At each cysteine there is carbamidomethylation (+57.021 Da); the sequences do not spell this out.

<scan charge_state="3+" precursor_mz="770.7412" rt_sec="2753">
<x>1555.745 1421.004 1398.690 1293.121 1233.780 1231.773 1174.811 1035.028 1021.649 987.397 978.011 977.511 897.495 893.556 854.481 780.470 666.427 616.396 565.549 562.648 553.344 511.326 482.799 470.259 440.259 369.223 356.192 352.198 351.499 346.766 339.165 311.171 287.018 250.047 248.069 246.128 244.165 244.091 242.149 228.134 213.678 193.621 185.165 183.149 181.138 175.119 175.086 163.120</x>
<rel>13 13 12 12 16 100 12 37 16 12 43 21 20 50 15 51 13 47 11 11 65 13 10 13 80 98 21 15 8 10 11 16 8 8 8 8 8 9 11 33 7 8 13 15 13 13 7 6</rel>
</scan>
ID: AGLNCSTENMPIKINLIAPPR selected as M+1
P(correct): 0.85
Close rivals: none of these 0.15
Mods: only the fixed ones; Formula: C99H169N29O30S2; Organism: Homo sapiens; Measured neutral mass: 2309.202 Da (M+1 peak); Order not fixed by the main ion series: A1-L3, S6-M10, P11-I12
Peak labels: 175.119 -> y1 | 369.223 -> y3 | 440.259 -> y4 | 553.344 -> y5 | 666.427 -> y6 | 780.470 -> y7 | 893.556 -> y8 | 1021.649 -> y9 | 511.326 -> y9^2+ | 1231.773 -> y11 | 616.396 -> y11^2+ | 897.495 -> y16^2+ | 977.511 -> y17^2+ | 242.149 -> b3 | 356.192 -> b4 | 352.198 -> y3-17 | 339.165 -> b4-17 | 228.134 -> int LN | 244.091 -> int EN | 248.069 -> int CS | 978.011 -> y17^2+ isotope

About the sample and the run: Origin (species): Homo sapiens. Conditioned medium (secretome) from SILAC-labelled POPX2-knockdown and control MDA-MB-231 cells, mixed, fractionated into 10 fractions, digested and analysed by LC-MS/MS on a Q Exactive. Experimental condition: strain: MDA-MB-231; material: conditioned medium (secretome); method: SILAC, Q Exactive. Digestion enzyme: trypsin. Dissociation method: HCD.